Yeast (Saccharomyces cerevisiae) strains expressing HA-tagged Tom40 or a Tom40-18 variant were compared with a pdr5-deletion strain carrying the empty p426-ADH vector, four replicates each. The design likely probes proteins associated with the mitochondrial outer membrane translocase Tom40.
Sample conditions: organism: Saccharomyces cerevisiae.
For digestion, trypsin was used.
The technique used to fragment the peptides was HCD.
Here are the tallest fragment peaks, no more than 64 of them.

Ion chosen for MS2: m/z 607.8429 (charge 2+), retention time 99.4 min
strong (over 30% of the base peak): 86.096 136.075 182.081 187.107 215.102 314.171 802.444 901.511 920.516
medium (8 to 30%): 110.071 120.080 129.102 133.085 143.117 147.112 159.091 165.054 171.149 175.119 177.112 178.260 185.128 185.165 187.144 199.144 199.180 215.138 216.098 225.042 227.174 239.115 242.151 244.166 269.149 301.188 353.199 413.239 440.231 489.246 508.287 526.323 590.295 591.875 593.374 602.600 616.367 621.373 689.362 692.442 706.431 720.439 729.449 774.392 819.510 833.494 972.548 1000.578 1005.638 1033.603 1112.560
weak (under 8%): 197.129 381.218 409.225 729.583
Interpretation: DVVVLVTHGIY (prob. 0.99)
Mass error: +0.5 ppm
Share of listed intensity explained: 56%
Cleavages seen: 8 of 10
Precursor neutral mass: 1213.671 Da
Peptide ends: one end was not made by the enzyme
Assigned peaks:
| m/z | ion |
|---|---|
| 215.102 | b2+ |
| 187.107 | a2+ |
| 314.171 | b3+ |
| 802.444 | y7+ |
| 182.081 | y1+ |
| 136.075 | Y immonium |
| 920.516 | b9+ |
| 901.511 | y8+ |
| 86.096 | L/I immonium |
| 590.295 | y5+ |
| 489.246 | y4+ |
| 413.239 | b4+ |
| 1000.578 | y9+ |
| 1033.603 | b10+ |
| 171.149 | VV-CO internal |
| 689.362 | y6+ |
| 110.071 | H immonium |
| 199.144 | VV internal |
| 526.323 | b5+ |
| 239.115 | TH internal |